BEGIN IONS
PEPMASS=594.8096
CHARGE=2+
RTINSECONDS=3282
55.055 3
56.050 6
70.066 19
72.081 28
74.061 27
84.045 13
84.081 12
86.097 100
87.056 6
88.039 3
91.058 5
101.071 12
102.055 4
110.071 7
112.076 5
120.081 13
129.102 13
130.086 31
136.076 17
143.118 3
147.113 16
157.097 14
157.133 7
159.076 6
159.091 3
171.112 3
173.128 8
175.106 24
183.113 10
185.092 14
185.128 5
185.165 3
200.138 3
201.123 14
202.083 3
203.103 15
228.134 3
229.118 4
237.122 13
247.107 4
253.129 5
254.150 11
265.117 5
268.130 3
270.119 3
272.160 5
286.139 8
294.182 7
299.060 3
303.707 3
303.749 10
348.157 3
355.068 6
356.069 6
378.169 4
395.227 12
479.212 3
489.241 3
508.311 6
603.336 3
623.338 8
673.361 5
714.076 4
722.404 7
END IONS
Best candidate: TTTYVDITFK (very high, 99%)
PTMs: none; Calculated monoisotopic mass: 1187.6074 Da; Error: -2.3 ppm; Share of listed intensity explained: 64%; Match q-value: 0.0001; Observed mass: 1187.605 Da; Residues whose order the peaks leave open: T3-Y4
Ions assigned:
147.113 y1
294.182 y2
395.227 y3
508.311 y4
623.338 y5
722.404 y6
203.103 b2
129.102 y1-H2O
130.086 y1-NH3
185.092 b2-H2O
286.139 b3-H2O
74.061 a1
175.106 a2
201.123 int(DI-CO)
229.118 int(DI)
237.122 int(TY-CO)
247.107 int(TY-H2O)
265.117 int(TY)
479.212 int(TYVD)
72.081 imm. V
84.081 imm. K-NH3
86.097 imm. L/I
88.039 imm. D
120.081 imm. F
136.076 imm. Y

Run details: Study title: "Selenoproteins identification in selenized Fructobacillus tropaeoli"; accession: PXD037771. The sample derives from Fructobacillus tropaeoli. Experimental condition: strain: CRL 2034; material: cell-free extract; medium: MRSf; time: 24 h growth; extract: size-exclusion chromatography selenium peak fraction, trypsin digest. Proteins were proteolysed with trypsin. The spectra come from Q Exactive HF, and fragmentation was by HCD.